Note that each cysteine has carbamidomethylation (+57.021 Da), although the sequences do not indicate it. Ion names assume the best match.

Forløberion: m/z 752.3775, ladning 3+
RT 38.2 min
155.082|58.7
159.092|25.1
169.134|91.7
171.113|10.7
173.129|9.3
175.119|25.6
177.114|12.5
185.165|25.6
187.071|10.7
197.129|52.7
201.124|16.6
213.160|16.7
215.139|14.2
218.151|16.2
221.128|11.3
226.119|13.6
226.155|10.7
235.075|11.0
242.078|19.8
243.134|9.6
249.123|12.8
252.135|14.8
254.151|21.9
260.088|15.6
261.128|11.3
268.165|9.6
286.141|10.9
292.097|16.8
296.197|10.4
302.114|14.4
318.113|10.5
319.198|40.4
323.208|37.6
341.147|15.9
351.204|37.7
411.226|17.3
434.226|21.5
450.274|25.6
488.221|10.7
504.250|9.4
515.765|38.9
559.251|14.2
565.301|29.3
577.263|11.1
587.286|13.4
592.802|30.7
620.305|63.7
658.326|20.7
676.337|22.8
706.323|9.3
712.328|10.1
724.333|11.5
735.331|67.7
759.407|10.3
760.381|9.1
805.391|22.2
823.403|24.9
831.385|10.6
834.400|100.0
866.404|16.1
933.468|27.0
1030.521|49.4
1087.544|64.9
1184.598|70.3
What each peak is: y2 +AK at 218.151; y3 +T at 319.198; y4 +D at 434.226; y5 +W at 620.305; y6 +D at 735.331; y7 +V at 834.400; y8 +V at 933.468; y9 +P at 1030.521; y9++ at 515.765; y10 +G at 1087.544; y11 +P at 1184.598; y11++ at 592.802; b5 at 504.250; b7 +TA at 676.337; b8 +F at 823.403; y2-NH3 at 201.124; b3-H2O at 226.119; b6-H2O at 587.286; b7-H2O at 658.326; b8-CH4SO at 759.407; b8-H2O at 805.391; PG internal at 155.082; PV-CO internal at 169.134; PV internal at 197.129; LT internal at 215.139; FT-CO internal at 221.128; SM[Oxidation] internal at 235.075; FT internal at 249.123; PGP internal at 252.135; GPV internal at 254.151; M[Oxidation]L internal at 261.128; GSM[Oxidation] internal at 292.097; PVV internal at 296.197; DW internal at 302.114; PGPV internal at 351.204; PVVD internal at 411.226; PGPVV internal at 450.274; PGPVVD internal at 565.301; PVVDWD internal at 712.328; imm W at 159.092
Leading candidate: VGSM[Oxidation]LTAFFTPGPVVDWDTAK, almost certain, 99%
Modified residues: oxidation on M4
Error: +5.6 ppm
Matched intensity: 78%
Bond coverage: 13 of 20
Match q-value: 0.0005
From protein: Glutamate-1-semialdehyde 2,1-aminomutase (hemL, A0A0K2GJ57)
Position in protein: 353-373
Protein's organism: Nitrospira moscoviensis
Measured neutral mass: 2254.111 Da
Residues whose order the peaks leave open: V1-L5, T6-A7, F9-T10, A20-K21

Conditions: Organism of origin: Nitrospira moscoviensis. Proteins were proteolysed with trypsin. Instrument = Q Exactive.